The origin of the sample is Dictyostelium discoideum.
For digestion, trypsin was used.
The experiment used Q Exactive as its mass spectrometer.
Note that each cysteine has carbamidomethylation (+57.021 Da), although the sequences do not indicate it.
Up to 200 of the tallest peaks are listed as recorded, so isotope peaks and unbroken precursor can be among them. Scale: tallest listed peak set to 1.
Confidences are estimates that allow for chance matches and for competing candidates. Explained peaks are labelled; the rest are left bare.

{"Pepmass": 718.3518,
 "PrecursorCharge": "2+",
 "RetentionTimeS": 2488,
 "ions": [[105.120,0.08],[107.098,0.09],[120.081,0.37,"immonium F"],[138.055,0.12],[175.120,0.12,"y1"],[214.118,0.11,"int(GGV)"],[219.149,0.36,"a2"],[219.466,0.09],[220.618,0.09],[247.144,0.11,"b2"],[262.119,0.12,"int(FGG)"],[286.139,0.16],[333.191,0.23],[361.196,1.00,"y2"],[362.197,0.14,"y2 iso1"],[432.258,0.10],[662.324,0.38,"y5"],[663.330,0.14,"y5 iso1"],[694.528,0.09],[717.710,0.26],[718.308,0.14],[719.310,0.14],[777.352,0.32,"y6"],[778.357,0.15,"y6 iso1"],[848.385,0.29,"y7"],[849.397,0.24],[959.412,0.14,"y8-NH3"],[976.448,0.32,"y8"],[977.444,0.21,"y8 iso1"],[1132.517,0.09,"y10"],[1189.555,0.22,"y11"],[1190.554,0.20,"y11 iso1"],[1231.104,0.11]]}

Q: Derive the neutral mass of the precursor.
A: Neutral mass = 2 × (m/z − 1.00728) = 1434.689 Da.

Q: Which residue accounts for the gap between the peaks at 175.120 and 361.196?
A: Observed 186.076, residue mass 186.079, matched to tryptophan (W).

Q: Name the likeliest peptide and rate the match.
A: VFGGVQAN(deam)SVDWR
Match confidence: near certain, 99%
Other contenders: none found

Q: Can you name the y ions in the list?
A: y1, y2, y5, y6, y7, y8, y10 and y11.

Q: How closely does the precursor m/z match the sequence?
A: The calculated m/z equals 718.3519; accordingly, the error equals -0.1 ppm.

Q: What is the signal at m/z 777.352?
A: m/z 777.352 = y6; the last 6 residues (NSVDWR), charge 1+.